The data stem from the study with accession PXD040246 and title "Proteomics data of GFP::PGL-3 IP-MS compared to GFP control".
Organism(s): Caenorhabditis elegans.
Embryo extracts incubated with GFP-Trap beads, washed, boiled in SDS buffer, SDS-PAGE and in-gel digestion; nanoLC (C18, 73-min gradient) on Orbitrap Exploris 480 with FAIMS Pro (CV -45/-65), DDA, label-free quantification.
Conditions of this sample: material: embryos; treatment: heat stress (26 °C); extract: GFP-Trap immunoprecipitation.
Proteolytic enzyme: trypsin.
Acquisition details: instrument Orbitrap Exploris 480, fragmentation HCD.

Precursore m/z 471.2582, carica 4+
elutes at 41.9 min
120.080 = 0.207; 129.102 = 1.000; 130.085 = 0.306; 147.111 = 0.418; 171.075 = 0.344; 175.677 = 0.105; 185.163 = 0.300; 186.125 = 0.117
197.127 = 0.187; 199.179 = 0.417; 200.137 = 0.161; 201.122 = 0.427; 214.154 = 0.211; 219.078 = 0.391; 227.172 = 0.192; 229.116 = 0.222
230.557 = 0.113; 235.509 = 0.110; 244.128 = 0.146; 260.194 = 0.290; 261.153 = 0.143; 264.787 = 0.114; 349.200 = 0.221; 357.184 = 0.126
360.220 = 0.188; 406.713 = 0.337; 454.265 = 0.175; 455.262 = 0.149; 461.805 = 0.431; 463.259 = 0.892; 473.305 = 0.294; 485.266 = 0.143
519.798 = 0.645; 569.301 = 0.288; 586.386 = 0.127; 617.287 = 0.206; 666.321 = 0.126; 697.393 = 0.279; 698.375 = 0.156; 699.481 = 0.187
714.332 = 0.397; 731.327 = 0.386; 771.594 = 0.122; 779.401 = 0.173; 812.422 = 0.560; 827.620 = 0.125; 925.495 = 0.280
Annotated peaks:
147.11: y1 +K
260.19: y2 +I
454.27: y4 +GH
569.30: y5 +D
697.39: y6 +K
349.20: y6++
812.42: y7 +D
406.71: y7++
925.50: y8 +L
463.26: y8++
519.80: y9++ +L
617.29: b5
731.33: b6 +N
129.10: y1-H2O
130.09: y1-NH3
219.08: a2
199.18: int. LL-CO
201.12: int. LD-CO
227.17: int. LL
229.12: int. LD
244.13: int. DK
485.27: int. KLEN
Leading candidate: DMKLENLLLDKDGHIK
Est. probability: 99%
Mods: none
Error: +0.4 ppm
Bond coverage: 10 of 15
Protein: Serine/threonine-protein kinase akt-1 (akt-1, Q17941)
Neutral mass: 1881.004 Da